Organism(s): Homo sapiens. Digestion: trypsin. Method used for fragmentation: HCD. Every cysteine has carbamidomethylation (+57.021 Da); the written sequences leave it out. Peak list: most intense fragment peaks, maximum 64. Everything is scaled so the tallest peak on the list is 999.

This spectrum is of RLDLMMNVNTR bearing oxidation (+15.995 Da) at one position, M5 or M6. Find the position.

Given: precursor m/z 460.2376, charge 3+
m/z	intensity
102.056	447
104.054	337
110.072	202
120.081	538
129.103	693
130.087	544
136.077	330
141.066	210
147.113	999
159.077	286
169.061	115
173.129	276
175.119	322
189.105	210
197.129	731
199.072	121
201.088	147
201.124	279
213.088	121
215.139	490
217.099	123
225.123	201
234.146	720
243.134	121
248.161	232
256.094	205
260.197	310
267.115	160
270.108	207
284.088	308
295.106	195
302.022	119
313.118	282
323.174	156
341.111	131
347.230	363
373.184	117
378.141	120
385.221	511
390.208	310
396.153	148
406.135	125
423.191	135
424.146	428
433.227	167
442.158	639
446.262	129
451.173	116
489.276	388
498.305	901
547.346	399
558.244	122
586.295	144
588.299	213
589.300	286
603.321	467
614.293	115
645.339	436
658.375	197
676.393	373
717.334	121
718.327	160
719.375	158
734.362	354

A modification at M5 accounts for b5++ at 323.174, b5 at 645.339 and y6 at 734.362, whereas one at M6 does not. The modification resides on M5; written in full, RLDLM[Oxidation]MNVNTR.

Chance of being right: 99%
Fragment annotation: 104.054 imm. M | 175.119 y1 | 323.174 b5++ | 373.184 y3-NH3 | 385.221 b3 | 390.208 y3 | 489.276 y4 | 498.305 b4 | 586.295 y5-NH3 | 603.321 y5 | 645.339 b5 | 717.334 y6-NH3 | 734.362 y6